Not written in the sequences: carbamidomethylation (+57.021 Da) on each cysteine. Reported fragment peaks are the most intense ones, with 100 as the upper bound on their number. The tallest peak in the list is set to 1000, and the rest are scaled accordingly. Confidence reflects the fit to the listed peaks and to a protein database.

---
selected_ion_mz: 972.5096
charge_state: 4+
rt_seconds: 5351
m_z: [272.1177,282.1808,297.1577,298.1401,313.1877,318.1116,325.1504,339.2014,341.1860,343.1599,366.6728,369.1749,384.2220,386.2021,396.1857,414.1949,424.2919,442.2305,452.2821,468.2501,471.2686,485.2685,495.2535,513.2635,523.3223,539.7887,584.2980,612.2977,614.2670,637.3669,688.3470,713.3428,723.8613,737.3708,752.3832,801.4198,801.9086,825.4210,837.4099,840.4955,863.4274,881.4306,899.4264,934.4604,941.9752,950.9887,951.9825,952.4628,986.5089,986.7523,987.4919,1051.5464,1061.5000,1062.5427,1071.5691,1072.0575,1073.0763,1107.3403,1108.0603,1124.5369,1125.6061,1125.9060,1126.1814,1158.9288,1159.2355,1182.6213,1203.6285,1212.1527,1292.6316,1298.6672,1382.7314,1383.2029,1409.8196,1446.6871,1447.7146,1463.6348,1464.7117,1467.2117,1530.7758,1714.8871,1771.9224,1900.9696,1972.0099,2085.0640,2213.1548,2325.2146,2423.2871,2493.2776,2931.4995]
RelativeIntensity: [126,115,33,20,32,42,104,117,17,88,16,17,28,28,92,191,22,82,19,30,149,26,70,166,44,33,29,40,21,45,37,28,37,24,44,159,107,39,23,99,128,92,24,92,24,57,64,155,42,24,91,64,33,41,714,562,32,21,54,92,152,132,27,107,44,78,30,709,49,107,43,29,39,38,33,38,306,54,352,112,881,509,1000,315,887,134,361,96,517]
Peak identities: y4 471.2686; y7 825.4210; y9 2+ 539.7887; y12 2+ 737.3708; y13 1530.7758; y14 2+ 801.4198; y15 1714.8871; y16 1771.9224; y17 1900.9696; y17 2+ 950.9887; y18 1972.0099; y18 2+ 986.5089; y19 2085.0640; y20 2+ 1071.5691; y21 2213.1548; y23 2423.2871; y23 2+ 1212.1527; y29 2931.4995; y33 3+ 1125.6061; b4 343.1599; b5 414.1949; b6 513.2635; b7 584.2980; b8 713.3428; b12 1124.5369; b14 1292.6316; b16 1464.7117; y17-H2O 2+ 941.9752; y20-H2O 2+ 1062.5427; y23-NH3 2+ 1203.6285; b4-H2O 325.1504; b5-H2O 396.1857; b6-H2O 495.2535; b15-H2O 2+ 688.3470; b16-NH3 1447.7146; b16-H2O 2+ 723.8613; a5 386.2021; a6 485.2685; int. API 282.1808; int. AAAV 313.1877; int. PIAG 339.2014; int. PIAGI 452.2821; int. PIAGIA 523.3223
Candidate: EAAAAVAEDKPAPATAPIAGIAEGIAGFFTPRPQEPQAR (prob. 99%)
PTMs: none
Elemental formula: C173H272N48O54
Theoretical neutral mass: 3886.0014 Da
Cleavages seen: 22 of 38
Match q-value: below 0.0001
Organism: Sordaria macrospora
Observed mass: 3886.009 Da
Residues the ladder does not order: E1-A4, D9-K10, P11-A12, P13-A14, T15-A16, P17-I18, F28-T30, P31-R32, P33-E35, P36-R39

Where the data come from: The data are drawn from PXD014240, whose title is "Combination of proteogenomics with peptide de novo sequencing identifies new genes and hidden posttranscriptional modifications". The biological material was derived from Sordaria macrospora. Enzyme used for proteolysis: trypsin.